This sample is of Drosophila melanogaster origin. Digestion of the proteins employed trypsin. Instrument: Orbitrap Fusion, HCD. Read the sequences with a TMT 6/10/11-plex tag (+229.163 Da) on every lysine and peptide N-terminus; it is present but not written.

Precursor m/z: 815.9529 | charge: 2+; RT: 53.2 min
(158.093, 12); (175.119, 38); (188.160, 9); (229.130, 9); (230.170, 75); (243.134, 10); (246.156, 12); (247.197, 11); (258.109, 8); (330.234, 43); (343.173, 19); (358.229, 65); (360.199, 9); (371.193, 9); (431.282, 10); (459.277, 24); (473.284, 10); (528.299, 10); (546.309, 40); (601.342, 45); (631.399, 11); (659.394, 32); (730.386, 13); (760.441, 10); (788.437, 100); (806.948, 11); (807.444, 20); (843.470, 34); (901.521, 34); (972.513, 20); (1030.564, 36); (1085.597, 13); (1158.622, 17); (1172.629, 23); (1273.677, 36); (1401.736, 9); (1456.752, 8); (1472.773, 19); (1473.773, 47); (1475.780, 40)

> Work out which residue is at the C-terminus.
R, that is, arginine.

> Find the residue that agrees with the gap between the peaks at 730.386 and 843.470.
The gap comes to 113.084. The residue that fits is leucine or isoleucine (L/I), residue mass 113.084.

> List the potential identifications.
QTSIEIEQLNAR
Confidence in the match: firm, 99%
Next best: none found

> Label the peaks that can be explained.
788.437 = b5 | 230.170 = intact tag | 358.229 = b1 | 601.342 = y5 | 330.234 = a1 | 546.309 = b3 | 175.119 = y1 | 1273.677 = y11 | 1030.564 = b7 | 901.521 = b6 | 843.470 = y7 | 659.394 = b4 | 459.277 = b2 | 1172.629 = y10 | 972.513 = y8 | 807.444 = parent-17^2 | 343.173 = y3-17 | 1158.622 = b8 | 730.386 = y6 | 1085.597 = y9 | 246.156 = y2 | 158.093 = y1-17 | 806.948 = parent-18^2 | 631.399 = a4 | 473.284 = y4 | 243.134 = internal-IE | 431.282 = a2 | 528.299 = b3-18 | 760.441 = a5 | 360.199 = y3 | 229.130 = y2-17 | 371.193 = internal-IEQ | 258.109 = internal-EQ

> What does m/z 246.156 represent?
The peak at m/z 246.156 is y2: the last 2 residues (AR), charge 1+.

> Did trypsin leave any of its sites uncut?
There are none.

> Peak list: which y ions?
y1, y2, y3, y4, y5, y6, y7, y8, y9, y10 and y11.